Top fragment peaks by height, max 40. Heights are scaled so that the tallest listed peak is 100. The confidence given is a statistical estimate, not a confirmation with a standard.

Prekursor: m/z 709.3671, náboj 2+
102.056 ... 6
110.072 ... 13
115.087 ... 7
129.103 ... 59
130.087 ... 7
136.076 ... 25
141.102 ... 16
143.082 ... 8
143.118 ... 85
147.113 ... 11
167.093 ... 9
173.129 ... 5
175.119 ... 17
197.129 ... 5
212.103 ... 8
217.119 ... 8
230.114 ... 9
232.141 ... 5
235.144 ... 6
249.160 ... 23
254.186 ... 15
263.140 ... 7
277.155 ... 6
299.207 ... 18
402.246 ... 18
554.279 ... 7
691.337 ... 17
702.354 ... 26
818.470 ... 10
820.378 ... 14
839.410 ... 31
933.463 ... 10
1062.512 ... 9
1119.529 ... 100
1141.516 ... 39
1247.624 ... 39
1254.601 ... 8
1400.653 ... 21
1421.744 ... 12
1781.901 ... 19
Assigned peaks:
mz,ion
175.119,y1
402.246,y3
691.337,y6
820.378,y7
933.463,y8
1062.512,y9
1119.529,y10
1247.624,y11
299.207,b2
143.118,a1
102.056,imm E
Assignment: [Carbamidomethyl]-LKGELESSDQVR
Conf.: medium
Alternatives: LK[Carbamidomethyl]GELESSDQVR (very low)

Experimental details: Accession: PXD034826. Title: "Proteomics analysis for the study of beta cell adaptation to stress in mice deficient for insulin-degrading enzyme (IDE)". The biological source of the sample is Mus musculus. Recorded for this sample: strain: NOD; material: pancreatic islets. The peptides come from proteins digested with trypsin. The measurements were made on timsTOF. Processing: isotope clusters collapsed and converted to charge 1; other peaks left as measured.